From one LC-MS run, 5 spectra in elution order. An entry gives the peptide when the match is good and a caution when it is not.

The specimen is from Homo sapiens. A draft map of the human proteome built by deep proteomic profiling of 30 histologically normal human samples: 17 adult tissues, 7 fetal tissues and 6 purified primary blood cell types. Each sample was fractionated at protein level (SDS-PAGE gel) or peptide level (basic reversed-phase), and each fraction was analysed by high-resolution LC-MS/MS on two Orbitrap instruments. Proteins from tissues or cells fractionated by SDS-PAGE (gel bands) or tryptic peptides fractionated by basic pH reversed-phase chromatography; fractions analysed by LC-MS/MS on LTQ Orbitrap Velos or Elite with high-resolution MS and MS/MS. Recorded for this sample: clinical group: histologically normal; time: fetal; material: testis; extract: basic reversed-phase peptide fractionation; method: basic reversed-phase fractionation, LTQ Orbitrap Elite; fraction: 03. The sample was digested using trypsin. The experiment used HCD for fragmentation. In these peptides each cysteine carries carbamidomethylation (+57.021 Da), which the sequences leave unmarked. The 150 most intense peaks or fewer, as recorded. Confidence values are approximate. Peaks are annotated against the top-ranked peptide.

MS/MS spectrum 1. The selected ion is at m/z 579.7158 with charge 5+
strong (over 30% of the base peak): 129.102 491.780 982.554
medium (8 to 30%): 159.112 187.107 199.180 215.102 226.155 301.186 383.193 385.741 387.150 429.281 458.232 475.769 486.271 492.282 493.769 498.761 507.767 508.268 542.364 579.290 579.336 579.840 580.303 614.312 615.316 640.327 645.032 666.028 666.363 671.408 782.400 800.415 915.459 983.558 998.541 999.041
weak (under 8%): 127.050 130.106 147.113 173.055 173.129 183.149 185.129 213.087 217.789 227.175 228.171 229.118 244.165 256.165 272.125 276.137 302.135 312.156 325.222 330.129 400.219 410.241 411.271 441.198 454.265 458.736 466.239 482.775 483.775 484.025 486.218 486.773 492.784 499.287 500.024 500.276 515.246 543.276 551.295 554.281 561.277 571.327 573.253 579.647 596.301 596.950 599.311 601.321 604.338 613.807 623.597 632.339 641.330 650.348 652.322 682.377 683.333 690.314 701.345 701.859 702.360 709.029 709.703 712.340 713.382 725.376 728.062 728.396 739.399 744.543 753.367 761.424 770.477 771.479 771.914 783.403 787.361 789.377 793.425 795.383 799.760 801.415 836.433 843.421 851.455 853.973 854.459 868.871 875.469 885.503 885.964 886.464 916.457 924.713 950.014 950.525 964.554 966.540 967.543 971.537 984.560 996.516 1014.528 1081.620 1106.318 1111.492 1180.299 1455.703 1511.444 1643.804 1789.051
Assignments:
129.102 y1-H2O
130.106 y1-H2O+i
147.113 y1
159.112 internal VS-CO
173.055 internal GD
187.107 internal VS
213.087 internal PD
215.102 internal DV
226.155 y2-H2O
228.171 b2
229.118 internal VE
244.165 y2
272.125 internal GDV
276.137 internal M[Oxidation]K
301.186 y3
302.135 internal DVS
312.156 internal VPD
325.222 internal VPK
330.129 internal DVD
383.193 b4-NH3
385.741 y7(2+)
387.150 internal GDVD
400.219 b4
411.271 y4-H2O
429.281 y4
441.198 internal PDVE
454.265 internal PKVE
482.775 y9-H2O(2+)
491.780 y9(2+)
492.282 y9(2+)+i
492.784 y9(2+)+2i
499.287 b5
542.364 y5
554.281 internal PDVEI
596.301 b6-H2O
614.312 b6
615.316 b6+i
640.327 internal PKVEGE
641.330 internal PKVEGE+i
666.028 y18(3+)
666.363 y18(3+)+i
671.408 y6
682.377 internal PDVEIK
709.029 b20(3+)
713.382 b7
728.062 y20(3+)
728.396 y20(3+)+i
770.477 y7
771.479 y7+i
771.914 y14(2+)
782.400 b8-H2O
783.403 b8-H2O+i
800.415 b8
801.415 b8+i
836.433 y15(2+)
843.421 b16(2+)
853.973 y16-CH4SO(2+)
885.503 y8
885.964 y16(2+)
886.464 y16(2+)+i
950.014 y17(2+)
964.554 y9-H2O
966.540 y18-CH4SO(2+)
982.554 y9
983.558 y9+i
984.560 y9+2i
998.541 y18(2+)
999.041 y18(2+)+i
1081.620 y10
ID: VKGDVDVSVPKVEGEM[Oxidation]KVPDVEIKGPK (prob. 0.99)

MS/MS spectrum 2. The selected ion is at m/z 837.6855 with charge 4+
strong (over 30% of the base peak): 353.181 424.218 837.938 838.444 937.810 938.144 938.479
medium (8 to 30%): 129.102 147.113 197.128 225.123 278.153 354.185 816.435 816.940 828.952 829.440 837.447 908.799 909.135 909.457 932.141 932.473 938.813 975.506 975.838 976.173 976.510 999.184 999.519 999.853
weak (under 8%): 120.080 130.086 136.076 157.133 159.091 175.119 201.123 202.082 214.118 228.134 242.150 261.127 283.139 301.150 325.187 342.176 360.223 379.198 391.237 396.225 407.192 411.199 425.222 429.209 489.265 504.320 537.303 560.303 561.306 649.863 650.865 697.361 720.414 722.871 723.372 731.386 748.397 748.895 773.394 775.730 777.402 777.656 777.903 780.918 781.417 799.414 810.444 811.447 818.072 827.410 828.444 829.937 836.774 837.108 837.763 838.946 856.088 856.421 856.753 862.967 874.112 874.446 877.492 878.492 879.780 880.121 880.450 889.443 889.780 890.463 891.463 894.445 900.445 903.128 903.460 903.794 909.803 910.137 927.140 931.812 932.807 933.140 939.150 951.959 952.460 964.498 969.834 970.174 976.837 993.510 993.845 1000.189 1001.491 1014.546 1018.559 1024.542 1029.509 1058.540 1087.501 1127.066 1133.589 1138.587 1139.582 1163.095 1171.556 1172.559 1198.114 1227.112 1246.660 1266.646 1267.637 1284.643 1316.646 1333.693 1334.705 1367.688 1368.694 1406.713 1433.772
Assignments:
129.102 y1-H2O
130.086 y1-NH3
147.113 y1
197.128 a2
201.123 internal LS
214.118 internal NV
225.123 b2
242.150 internal LQ
325.187 a3
353.181 b3
354.185 b3+i
360.223 y3
396.225 a4
407.192 b4-NH3
424.218 b4
425.222 b4+i
489.265 y4
537.303 b5
560.303 y5
561.306 y5+i
697.361 y6
748.397 y13(2+)
748.895 y13(2+)+i
810.444 y7
811.447 y7+i
862.967 y15(2+)
908.799 y24(3+)
909.135 y24(3+)+i
937.810 y25(3+)
938.144 y25(3+)+i
938.479 y25(3+)+2i
938.813 y25(3+)+3i
975.506 y26(3+)
975.838 y26(3+)+i
976.173 y26(3+)+2i
976.510 y26(3+)+3i
999.184 y27(3+)
999.519 y27(3+)+i
999.853 y27(3+)+2i
1000.189 y27(3+)+3i
1138.587 y10
1139.582 y10+i
1198.114 y21(2+)
1266.646 y11
1367.688 y12
1368.694 y12+i
ID: [Gln->pyro-Glu]-QLQALSSELAQARDETKKTQNDVLHAENVK (prob. 0.99)

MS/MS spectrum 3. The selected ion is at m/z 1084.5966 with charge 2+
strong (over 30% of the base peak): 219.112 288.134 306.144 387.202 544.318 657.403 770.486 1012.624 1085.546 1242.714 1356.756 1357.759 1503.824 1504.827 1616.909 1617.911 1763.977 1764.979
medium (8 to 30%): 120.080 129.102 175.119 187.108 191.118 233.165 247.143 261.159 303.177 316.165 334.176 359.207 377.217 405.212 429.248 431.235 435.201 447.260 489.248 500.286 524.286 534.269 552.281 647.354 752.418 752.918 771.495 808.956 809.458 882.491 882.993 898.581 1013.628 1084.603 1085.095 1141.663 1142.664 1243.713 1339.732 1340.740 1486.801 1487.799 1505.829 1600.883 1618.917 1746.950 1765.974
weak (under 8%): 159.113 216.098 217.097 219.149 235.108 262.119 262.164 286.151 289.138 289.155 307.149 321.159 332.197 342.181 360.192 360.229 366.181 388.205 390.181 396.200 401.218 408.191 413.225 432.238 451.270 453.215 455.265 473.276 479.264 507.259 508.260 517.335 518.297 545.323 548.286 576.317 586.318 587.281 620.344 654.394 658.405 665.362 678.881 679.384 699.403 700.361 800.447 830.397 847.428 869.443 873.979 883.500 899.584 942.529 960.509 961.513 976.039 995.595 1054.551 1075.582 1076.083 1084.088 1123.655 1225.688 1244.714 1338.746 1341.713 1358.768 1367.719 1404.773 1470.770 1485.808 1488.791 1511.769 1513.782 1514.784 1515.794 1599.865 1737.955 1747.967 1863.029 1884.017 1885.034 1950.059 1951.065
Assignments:
120.080 imm. F
159.113 internal SV-CO
175.119 y1
187.108 internal SV
191.118 a2
216.098 internal NT
217.097 internal FS-H2O
219.112 b2
219.149 internal VF-CO
233.165 internal FL-CO
235.108 internal FS
247.143 internal VF
261.159 internal FL
262.119 internal FN
262.164 internal FL+i
286.151 y2-NH3
288.134 b3-H2O
289.138 b3-H2O+i
303.177 y2
306.144 b3
307.149 b3+i
316.165 internal FSV-H2O
334.176 internal FSV
360.229 internal VFL
377.217 a4
387.202 b4-H2O
388.205 b4-H2O+i
405.212 b4
413.225 y3-H2O
431.235 y3
432.238 y3+i
447.260 internal SVFL
524.286 a5
534.269 b5-H2O
544.318 y4
545.323 y4+i
552.281 b5
647.354 b6-H2O
657.403 y5
658.405 y5+i
665.362 b6
678.881 y11(2+)
679.384 y11(2+)+i
752.418 y12(2+)
752.918 y12(2+)+i
770.486 y6
771.495 y6+i
800.447 y13-NH3(2+)
808.956 y13(2+)
809.458 y13(2+)+i
873.979 y14-NH3(2+)
882.491 y14(2+)
882.993 y14(2+)+i
883.500 y14(2+)+2i
898.581 y7
899.584 y7+i
995.595 y8-NH3
1012.624 y8
1013.628 y8+i
1075.582 precursor-H2O(2+)
1076.083 precursor-H2O(2+)+i
1123.655 y9-H2O
1141.663 y9
1142.664 y9+i
1225.688 y10-NH3
1242.714 y10
1243.713 y10+i
1244.714 y10+2i
1338.746 y11-H2O
1339.732 y11-NH3
1340.740 y11-NH3+i
1356.756 y11
1357.759 y11+i
1358.768 y11+2i
1485.808 y12-H2O
1486.801 y12-NH3
1487.799 y12-NH3+i
1488.791 y12-NH3+2i
1503.824 y12
1504.827 y12+i
1505.829 y12+2i
1616.909 y13
1617.911 y13+i
1618.917 y13+2i
1737.955 b15
1746.950 y14-NH3
1747.967 y14-NH3+i
1763.977 y14
1764.979 y14+i
1765.974 y14+2i
1863.029 y15
1950.059 y16
1951.065 y16+i
ID: AFSVFLFNTENKLLLQQR (prob. 0.99)

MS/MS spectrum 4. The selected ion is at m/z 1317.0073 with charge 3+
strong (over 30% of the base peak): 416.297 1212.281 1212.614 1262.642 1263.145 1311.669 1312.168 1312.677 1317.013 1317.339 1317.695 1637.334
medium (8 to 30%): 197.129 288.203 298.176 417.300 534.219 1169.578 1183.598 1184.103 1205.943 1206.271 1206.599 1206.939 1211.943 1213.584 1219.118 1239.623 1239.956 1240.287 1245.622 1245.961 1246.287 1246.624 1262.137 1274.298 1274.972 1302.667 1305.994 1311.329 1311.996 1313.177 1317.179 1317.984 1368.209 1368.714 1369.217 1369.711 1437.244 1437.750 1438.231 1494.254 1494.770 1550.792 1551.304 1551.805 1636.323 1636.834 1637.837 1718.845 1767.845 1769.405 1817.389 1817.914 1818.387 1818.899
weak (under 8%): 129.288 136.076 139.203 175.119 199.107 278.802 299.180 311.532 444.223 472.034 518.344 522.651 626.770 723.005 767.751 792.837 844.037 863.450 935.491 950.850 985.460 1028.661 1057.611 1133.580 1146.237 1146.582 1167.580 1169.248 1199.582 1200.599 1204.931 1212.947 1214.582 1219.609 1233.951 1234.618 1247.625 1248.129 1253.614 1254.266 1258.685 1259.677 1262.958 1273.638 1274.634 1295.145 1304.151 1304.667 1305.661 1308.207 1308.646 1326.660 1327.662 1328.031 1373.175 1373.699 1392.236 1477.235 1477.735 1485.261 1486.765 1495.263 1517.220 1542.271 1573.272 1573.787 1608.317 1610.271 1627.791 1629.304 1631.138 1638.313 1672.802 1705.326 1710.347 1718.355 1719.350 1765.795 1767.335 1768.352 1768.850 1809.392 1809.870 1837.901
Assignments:
136.076 imm. Y
197.129 b2-H2O
298.176 b3-H2O
299.180 b3-H2O+i
416.297 y3
417.300 y3+i
534.219 internal PTYGD
1183.598 y21(2+)
1184.103 y21(2+)+i
1211.943 y33(3+)
1212.281 y33(3+)+i
1212.614 y33(3+)+2i
1212.947 y33(3+)+3i
1213.584 b11
1214.582 b11+i
1219.118 y22(2+)
1245.622 y34(3+)
1245.961 y34(3+)+i
1246.287 y34(3+)+2i
1246.624 y34(3+)+3i
1253.614 y23-H2O(2+)
1262.642 y23(2+)
1263.145 y23(2+)+i
1308.646 b12-H2O
1311.329 precursor-NH3(3+)
1311.669 precursor-NH3(3+)+i
1311.996 precursor-NH3(3+)+2i
1326.660 b12
1327.662 b12+i
1368.714 y25(2+)
1369.217 y25(2+)+i
1369.711 y25(2+)+2i
1437.244 y26(2+)
1437.750 y26(2+)+i
1485.261 y27-H2O(2+)
1494.254 y27(2+)
1542.271 y28-NH3(2+)
1550.792 y28(2+)
1551.304 y28(2+)+i
1551.805 y28(2+)+2i
1608.317 y29(2+)
1627.791 y30-H2O(2+)
1636.834 y30(2+)
1637.334 y30(2+)+i
1637.837 y30(2+)+2i
1718.355 y31(2+)
1718.845 y31(2+)+i
1719.350 y31(2+)+2i
1767.335 b33(2+)
1767.845 b33(2+)+i
1768.352 b33(2+)+2i
1768.850 b33(2+)+3i
1817.389 y33(2+)
ID: LTTPTYGDLNHLVSATMSGVTTCLRFPGQ[Deamidated]LNADLRK (prob. 0.50); LTTPTYGDLNHLVSATMSGVTTCLRFPGQLN[Deamidated]ADLRK (prob. 0.40)
The fragments leave the site open.

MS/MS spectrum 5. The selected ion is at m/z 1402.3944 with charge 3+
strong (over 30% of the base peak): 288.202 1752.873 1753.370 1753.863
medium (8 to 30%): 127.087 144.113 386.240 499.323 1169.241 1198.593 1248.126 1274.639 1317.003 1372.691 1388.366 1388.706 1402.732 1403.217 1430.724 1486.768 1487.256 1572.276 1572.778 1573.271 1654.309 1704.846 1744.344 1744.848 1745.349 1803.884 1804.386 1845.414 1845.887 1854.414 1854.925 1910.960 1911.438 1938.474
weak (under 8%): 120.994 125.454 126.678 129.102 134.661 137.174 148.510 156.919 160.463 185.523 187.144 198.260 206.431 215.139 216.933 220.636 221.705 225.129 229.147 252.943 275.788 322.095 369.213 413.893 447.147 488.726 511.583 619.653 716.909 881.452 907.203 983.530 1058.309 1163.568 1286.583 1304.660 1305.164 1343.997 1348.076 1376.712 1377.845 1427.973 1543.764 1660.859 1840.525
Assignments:
288.202 y2
369.213 b3-NH3
386.240 b3
499.323 b4
881.452 y15(2+)
983.530 y9
1372.691 y25(2+)
1543.764 y28(2+)
1572.276 y29(2+)
1572.778 y29(2+)+i
1573.271 y29(2+)+2i
1660.859 y14
1744.344 b32-NH3(2+)
1744.848 b32-NH3(2+)+i
1745.349 b32-NH3(2+)+2i
1752.873 b32(2+)
1753.370 b32(2+)+i
1753.863 b32(2+)+2i
1845.414 y34-NH3(2+)
ID: [Carbamyl]-TLKLTTPTYGDLNHLVSATMSGVTTCLRFPGQLNADLR (prob. 0.90)